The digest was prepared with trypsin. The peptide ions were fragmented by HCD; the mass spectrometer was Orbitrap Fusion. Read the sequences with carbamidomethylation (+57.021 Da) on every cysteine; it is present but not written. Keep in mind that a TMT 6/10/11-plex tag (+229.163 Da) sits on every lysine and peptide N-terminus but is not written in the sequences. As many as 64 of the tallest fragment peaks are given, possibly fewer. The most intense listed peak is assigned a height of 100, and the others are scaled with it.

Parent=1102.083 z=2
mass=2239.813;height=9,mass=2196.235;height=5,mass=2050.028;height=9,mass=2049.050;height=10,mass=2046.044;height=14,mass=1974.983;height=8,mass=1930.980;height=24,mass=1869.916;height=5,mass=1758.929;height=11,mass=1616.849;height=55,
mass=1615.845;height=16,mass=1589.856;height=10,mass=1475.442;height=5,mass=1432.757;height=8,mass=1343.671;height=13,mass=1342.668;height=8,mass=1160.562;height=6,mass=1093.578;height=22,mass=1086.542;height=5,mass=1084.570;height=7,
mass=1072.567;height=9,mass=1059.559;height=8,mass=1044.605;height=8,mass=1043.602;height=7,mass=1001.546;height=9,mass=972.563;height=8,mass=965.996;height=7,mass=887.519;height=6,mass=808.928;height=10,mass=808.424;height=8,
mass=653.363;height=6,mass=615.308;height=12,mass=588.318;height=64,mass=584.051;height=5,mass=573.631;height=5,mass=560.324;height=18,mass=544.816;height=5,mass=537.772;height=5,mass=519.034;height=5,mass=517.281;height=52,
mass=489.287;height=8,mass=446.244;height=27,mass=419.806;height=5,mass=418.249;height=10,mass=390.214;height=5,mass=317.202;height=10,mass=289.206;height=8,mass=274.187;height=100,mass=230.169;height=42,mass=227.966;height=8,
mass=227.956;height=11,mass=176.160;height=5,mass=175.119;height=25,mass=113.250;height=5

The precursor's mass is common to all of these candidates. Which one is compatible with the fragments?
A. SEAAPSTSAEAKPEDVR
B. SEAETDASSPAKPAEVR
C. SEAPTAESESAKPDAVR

SEAAPSTSAEAKPEDVR, candidate A. Series b and y, matched ions: 12 for A, 5 for B and 6 for C.

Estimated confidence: near certain
Matched peaks:
175.119	y1
274.187	y2
615.308	y5
972.563	y6
1043.602	y7
1615.845	y13
808.424	y13^2
317.202	b1
446.244	b2
517.281	b3
588.318	b4
1160.562	b10
289.206	a1
418.249	a2
489.287	a3
560.324	a4
230.169	cleaved tag
808.928	y13^2 isotope
1044.605	y7 isotope